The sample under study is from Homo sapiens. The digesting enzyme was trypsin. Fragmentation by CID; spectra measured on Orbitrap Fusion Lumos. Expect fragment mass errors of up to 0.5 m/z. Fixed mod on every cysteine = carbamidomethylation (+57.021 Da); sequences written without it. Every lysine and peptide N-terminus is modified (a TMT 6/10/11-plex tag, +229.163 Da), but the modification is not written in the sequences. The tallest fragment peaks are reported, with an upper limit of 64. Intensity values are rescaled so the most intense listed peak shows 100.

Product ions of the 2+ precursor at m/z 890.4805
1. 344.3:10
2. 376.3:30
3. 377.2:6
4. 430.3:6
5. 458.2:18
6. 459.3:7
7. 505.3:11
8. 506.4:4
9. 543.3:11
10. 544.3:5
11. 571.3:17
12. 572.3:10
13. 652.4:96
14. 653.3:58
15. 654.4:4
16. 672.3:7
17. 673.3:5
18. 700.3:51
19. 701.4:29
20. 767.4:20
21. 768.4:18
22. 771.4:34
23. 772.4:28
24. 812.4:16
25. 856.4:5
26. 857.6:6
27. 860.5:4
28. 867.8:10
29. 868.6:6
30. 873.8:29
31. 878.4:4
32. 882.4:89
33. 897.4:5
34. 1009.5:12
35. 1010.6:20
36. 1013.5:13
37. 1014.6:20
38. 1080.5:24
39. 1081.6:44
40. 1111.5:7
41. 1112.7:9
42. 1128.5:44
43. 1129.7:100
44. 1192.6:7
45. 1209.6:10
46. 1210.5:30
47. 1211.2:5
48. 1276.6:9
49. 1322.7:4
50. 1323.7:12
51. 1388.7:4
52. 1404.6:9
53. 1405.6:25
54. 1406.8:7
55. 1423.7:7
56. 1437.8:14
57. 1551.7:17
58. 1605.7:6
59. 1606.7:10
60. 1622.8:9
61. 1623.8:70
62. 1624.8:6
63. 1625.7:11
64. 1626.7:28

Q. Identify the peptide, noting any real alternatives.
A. NNLEALEDFEK, probability 99%

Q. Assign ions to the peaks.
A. y3 = 652.4; precursor-NH3++ = 882.4; b4 = 700.3; b8 = 1128.5; b5 = 771.4; y1 = 376.3; b4 13C = 701.4; y7 = 1080.5; y4 = 767.4; b2 = 458.2; b3 = 571.3; b7 = 1013.5; y6 = 1009.5; y2 = 505.3; a3 = 543.3; y8 = 1209.6; b1 = 344.3; b10 = 1404.6; y8-NH3 = 1192.6; b8-NH3 = 1111.5; b2 13C = 459.3; a4 = 672.3; y1 13C = 377.2; a2 = 430.3; a6 = 856.4; y5-H2O = 878.4; y2 13C = 506.4; y9 = 1322.7

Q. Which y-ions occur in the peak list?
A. y1, y2, y3, y4, y6, y7, y8 and y9.

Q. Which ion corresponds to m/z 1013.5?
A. That's b7 at m/z 1013.5, in other words the first 7 residues (NNLEALE), charge 1+.

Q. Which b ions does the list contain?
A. b1, b2, b3, b4, b5, b7, b8 and b10.